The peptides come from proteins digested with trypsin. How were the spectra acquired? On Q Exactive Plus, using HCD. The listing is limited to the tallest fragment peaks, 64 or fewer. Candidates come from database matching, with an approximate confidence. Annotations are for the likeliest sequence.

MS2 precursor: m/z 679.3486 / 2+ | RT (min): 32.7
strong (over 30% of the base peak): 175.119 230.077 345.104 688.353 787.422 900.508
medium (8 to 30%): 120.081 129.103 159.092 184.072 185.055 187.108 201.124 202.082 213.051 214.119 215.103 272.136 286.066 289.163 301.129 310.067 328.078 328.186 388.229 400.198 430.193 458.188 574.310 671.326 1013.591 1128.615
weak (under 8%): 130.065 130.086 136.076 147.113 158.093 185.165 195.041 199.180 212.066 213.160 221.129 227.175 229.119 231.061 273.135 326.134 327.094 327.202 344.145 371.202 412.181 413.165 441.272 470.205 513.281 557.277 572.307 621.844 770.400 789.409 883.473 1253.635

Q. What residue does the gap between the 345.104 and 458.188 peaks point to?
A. They sit 113.084 apart, and that matches leucine or isoleucine (L/I) (residue mass 113.084).

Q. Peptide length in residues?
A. Residues: 11.

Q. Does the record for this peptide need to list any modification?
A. Modifications to report: none.

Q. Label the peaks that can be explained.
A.
158.093 y1-NH3
159.092 imm W
175.119 y1
185.165 IV-CO internal
199.180 II-CO internal
201.124 DI-CO internal
202.082 a2
212.066 b2-H2O
213.051 b2-NH3
213.160 IV internal
214.119 VN internal
227.175 II internal
229.119 DI internal
230.077 b2
231.061 DD internal
272.136 y2-NH3
273.135 NW-CO internal
289.163 y2
301.129 NW internal
327.094 b3-H2O
327.202 IVN internal
328.078 b3-NH3
344.145 DDI internal
345.104 b3
371.202 y3-NH3
388.229 y3
400.198 VNW internal
430.193 a4
441.272 DIIV internal
458.188 b4
513.281 IVNW internal
574.310 y4
671.326 y5-NH3
688.353 y5
770.400 y6-NH3
787.422 y6
883.473 y7-NH3
900.508 y7
1013.591 y8
1128.615 y9

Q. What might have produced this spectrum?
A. NDDIIVNWVNR (very strong)

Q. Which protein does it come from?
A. Plastin-3 (PLS3, P13797), residues 520 to 530.

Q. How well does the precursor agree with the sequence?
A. Expected m/z 679.3466; deviation +3.0 ppm.